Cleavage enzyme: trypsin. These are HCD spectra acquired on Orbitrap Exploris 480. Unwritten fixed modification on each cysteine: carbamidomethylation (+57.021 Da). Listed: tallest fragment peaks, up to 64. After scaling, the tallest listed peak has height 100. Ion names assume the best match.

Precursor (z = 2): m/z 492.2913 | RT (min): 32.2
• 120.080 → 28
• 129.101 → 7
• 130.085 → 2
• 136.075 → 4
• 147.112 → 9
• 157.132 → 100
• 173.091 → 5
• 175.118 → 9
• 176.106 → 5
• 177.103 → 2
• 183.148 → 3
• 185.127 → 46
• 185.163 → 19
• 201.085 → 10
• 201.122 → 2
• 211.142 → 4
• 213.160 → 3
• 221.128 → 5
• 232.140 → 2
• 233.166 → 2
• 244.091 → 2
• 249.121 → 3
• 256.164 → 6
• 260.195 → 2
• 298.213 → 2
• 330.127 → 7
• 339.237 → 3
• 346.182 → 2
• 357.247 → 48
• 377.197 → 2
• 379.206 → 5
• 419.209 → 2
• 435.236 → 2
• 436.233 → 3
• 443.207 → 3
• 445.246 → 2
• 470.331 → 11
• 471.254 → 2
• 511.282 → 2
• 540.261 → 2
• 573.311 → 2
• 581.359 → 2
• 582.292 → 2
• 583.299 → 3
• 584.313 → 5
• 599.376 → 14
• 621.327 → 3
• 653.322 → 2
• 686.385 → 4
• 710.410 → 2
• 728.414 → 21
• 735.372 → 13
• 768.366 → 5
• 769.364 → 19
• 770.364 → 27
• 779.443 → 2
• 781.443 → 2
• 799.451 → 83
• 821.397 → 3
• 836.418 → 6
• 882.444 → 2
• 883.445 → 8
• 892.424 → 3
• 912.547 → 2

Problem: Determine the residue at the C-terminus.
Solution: The residue is lysine (K).

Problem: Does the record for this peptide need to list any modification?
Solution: No, nothing to report.

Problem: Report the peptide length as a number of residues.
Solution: It contains 9 residues.

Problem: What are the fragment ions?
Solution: y1-H2O 129.101; y1-NH3 130.085; y1 147.112; a2 157.132; internal-AE-CO 173.091; internal-LP-CO 183.148; b2 185.127; internal-AE 201.085; internal-LP 211.142; b3 256.164; y2 260.195; internal-AEE 330.127; y3-H2O 339.237; y3 357.247; y4 470.331; y5-H2O 581.359; y5 599.376; y6-H2O 710.410; y6 728.414; y7-H2O 781.443; y7 799.451

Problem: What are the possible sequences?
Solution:
1. ALAEELPLK, probability 0.99

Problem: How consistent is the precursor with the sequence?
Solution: m/z calculated: 492.2922. Resulting error: -1.9 ppm.

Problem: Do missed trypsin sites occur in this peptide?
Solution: No, none.

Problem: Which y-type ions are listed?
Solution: y1, y2, y3, y4, y5, y6 and y7.

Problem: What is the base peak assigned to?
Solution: For m/z 157.132, the assignment is a2: the first 2 residues (AL), charge 1+, minus CO.